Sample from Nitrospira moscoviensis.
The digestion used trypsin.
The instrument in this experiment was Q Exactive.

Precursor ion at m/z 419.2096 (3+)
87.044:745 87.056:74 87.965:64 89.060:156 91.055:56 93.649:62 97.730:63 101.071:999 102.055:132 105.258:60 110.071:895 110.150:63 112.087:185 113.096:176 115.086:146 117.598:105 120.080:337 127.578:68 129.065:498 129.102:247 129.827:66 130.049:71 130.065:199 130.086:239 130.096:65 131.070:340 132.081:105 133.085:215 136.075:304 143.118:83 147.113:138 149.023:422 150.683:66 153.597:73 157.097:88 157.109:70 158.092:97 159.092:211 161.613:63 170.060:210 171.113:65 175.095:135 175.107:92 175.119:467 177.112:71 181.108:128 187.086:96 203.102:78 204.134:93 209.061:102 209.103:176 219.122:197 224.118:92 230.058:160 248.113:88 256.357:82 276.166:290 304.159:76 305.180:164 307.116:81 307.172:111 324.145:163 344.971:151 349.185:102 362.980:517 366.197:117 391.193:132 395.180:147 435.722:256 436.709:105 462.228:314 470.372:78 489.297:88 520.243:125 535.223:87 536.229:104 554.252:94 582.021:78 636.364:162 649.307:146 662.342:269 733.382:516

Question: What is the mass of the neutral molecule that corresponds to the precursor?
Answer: 1254.607 Da = 3 × (m/z − 1.00728).

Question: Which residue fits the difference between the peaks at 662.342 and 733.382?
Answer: With a residue mass of 71.037, alanine (A) matches the gap of 71.040.

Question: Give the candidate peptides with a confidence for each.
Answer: GAAWHASLGTER
ID confidence: 0.99

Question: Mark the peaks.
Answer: 101.07 -> a2+ | 110.07 -> imm. H | 733.38 -> y7+ | 129.07 -> b2+ | 175.12 -> y1+ | 462.23 -> y4+ | 662.34 -> y6+ | 435.72 -> y8++ | 159.09 -> imm. W | 112.09 -> imm. R-NH3 | 395.18 -> int AWH | 102.06 -> imm. E | 520.24 -> y9-NH3++ | 158.09 -> y1-NH3+ | 304.16 -> y2+ | 157.11 -> y1-H2O+

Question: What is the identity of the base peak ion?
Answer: Ion a2+ is the peak at m/z 101.071: the first 2 residues (GA), charge 1+, minus CO.

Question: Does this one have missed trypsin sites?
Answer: No missed sites.

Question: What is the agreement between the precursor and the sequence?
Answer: m/z calculated: 419.2108. Resulting error: -2.8 ppm.